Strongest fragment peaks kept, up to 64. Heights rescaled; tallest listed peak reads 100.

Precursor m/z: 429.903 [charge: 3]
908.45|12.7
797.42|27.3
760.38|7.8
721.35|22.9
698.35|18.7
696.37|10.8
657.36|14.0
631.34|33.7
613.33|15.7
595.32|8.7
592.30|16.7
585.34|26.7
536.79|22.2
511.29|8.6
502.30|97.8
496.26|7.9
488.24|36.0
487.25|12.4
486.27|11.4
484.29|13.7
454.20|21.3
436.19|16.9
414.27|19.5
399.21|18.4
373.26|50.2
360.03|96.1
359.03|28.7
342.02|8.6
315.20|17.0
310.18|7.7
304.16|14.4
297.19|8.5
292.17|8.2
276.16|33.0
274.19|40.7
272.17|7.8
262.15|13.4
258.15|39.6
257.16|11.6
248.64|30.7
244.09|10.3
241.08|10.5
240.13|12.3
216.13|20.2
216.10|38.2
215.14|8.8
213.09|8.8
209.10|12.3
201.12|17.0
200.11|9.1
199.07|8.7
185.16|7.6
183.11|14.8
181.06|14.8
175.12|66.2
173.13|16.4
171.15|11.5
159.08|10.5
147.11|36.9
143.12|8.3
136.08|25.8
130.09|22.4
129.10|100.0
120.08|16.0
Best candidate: SKVVNEEEVVR
How sure: 99%
Mods: none
Chemical formula: C54H94N16O20
Intensity explained: 32%
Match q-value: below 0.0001
Order not fixed by the main ion series: S1-K2
Assignments:
  175.12 y1
  216.13 b2
  257.16 y2-NH3
  274.19 y2
  297.19 b3-H2O
  315.20 b3
  373.26 y3
  414.27 b4
  484.29 y4-H2O
  487.25 y8 2+
  502.30 y4
  511.29 b5-NH3
  536.79 y9 2+
  613.33 y5-H2O
  631.34 y5
  657.36 b6
  760.38 y6

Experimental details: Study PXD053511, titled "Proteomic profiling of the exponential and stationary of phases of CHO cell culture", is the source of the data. organism=Cricetulus griseus. Sample conditions: strain: CHO-K1GS (non-antibody producing); material: cell pellet; medium: CD FortiCHO with 4 mM L-glutamine; treatment: cycloheximide before harvest; dose: 100 µg/ml for 5 min; time: 96 h (exponential phase). Proteins were cut into peptides with trypsin. Acquired on Orbitrap Eclipse with HCD.